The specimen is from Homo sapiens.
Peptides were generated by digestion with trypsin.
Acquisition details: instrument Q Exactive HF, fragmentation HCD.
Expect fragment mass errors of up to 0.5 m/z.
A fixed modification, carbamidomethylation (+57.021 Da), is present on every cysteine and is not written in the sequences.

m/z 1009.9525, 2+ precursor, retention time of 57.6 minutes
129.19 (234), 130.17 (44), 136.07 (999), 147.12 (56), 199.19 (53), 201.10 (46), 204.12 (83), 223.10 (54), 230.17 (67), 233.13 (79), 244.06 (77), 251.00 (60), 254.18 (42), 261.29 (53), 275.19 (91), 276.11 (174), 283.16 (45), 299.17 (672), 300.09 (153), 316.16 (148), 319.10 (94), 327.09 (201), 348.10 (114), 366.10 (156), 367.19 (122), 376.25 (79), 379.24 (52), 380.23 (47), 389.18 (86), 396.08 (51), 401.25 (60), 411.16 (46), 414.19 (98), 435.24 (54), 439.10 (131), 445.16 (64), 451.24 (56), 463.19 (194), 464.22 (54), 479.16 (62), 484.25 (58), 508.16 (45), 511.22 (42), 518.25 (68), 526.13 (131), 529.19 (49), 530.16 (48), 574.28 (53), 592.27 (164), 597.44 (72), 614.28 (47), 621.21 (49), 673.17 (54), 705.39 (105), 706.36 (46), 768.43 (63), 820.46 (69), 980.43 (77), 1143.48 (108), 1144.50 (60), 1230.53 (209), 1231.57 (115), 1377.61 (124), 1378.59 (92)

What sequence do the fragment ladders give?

With m/z 1009.9525 and charge 2+, the precursor has a neutral mass of 2017.890 Da.

y ions, from the C-terminus, starting at water plus a proton (19.018):
y1 147.12: +128.10 = K/Q
y2 275.19: +128.07 = K/Q
y3 376.25: +101.06 = T
y4 463.19: +86.94 = S
y5 592.27: +129.08 = E
y6 705.39: +113.12 = L/I
y7 820.46: +115.07 = D
y8 980.43: +159.97 = C(+57.02)
y9 1143.48: +163.05 = Y
y10 1230.53: +87.05 = S
y11 1377.61: +147.08 = F
From the end of the y ladder to the whole peptide (MH+): 641.29 = an unassigned stretch

b ladder, starting at 1.007 for a proton, read from the N-terminus:
b2 327.09: +326.08 = perhaps Y + Y
b3 414.19: +87.10 = S
b4 529.19: +115.00 = D

Between the cleavages of b 529.19 and y 1377.61, by the precursor mass: 113.11 = L/I

These singly charged ions give only part of the sequence: [gap 326.08]SDLFSYCDLEST(K/Q)(K/Q). L stands for leucine or isoleucine, which have the same mass.

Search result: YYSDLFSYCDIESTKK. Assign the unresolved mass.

326.08: YY, 326.127 by calculation
Calculated mass 2017.898 Da; observed 2017.890 Da.

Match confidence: 0.99
Interpreted peaks: y1 147.12 | y2 275.19 | y3 376.25 | y4 463.19 | y5 592.27 | y6 705.39 | y7 820.46 | y8 980.43 | y9 1143.48 | y10 1230.53 | y11 1377.61 | b2 327.09 | b3 414.19 | b4 529.19 | y4-H2O 445.16 | y5-H2O 574.28 | b3-H2O 396.08 | b4-H2O 511.22 | a2 299.17 | a5 614.28 | y4 isotope 464.22 | y6 isotope 706.36 | y9 isotope 1144.50 | y10 isotope 1231.57 | y11 isotope 1378.59